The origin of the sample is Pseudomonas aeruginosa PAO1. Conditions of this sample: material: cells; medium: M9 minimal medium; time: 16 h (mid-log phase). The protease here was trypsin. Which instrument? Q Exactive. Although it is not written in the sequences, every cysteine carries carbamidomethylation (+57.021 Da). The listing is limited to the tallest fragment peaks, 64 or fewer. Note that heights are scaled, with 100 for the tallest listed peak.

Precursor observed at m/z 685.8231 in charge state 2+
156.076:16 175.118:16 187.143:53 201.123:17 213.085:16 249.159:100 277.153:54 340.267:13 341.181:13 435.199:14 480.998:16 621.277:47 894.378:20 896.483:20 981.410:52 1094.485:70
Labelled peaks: 175.118 (y1) | 435.199 (y3) | 621.277 (y4) | 894.378 (y7) | 981.410 (y8) | 1094.485 (y9) | 277.153 (b2) | 249.159 (a2) | 201.123 (internal-LS)
Candidate: LYLSSADWMER [99%]
Modifications: none | Calculated mass: 1369.6336 Da | Matched intensity: 72% | Cleavages seen: 6 of 10 | Protein's organism: Pseudomonas aeruginosa